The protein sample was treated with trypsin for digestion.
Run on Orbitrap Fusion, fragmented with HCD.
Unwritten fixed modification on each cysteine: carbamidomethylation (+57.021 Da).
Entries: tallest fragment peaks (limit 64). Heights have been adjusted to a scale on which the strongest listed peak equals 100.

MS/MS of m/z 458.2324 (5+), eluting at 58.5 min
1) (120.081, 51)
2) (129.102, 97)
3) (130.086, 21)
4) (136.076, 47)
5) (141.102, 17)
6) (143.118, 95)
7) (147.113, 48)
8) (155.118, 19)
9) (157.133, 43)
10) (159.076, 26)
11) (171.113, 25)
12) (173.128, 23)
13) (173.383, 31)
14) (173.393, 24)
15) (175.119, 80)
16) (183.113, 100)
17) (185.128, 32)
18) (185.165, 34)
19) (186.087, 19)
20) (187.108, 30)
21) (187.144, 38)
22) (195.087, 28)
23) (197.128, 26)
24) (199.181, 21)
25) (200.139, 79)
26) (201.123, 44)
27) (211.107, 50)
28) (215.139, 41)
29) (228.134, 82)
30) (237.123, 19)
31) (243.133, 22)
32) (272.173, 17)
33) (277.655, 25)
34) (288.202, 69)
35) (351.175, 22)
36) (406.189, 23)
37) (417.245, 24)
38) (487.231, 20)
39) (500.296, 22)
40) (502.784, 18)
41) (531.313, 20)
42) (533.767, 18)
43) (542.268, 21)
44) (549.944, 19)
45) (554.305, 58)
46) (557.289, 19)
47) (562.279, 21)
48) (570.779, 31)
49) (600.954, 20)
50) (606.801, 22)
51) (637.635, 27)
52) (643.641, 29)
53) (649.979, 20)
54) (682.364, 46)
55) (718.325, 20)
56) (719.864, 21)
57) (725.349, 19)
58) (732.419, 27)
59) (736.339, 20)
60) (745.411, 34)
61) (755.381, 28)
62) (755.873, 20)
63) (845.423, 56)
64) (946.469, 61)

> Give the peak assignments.
136.076 is imm. Y, 175.119 is y1, 200.139 is a2, 211.107 is b2-NH3, 228.134 is b2, 277.655 is y4++, 288.202 is y2, 417.245 is y3, 542.268 is y8++, 554.305 is y4, 570.779 is y9++, 682.364 is y5, 719.864 is y12++, 725.349 is y19+++, 755.381 is y13++, 845.423 is y6, 946.469 is y7

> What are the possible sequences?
{"LNLEGNHANLAGHTYQHEIR": "99%"}

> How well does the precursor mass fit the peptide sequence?
From the calculated m/z, 458.2324, an error of +0.1 ppm follows.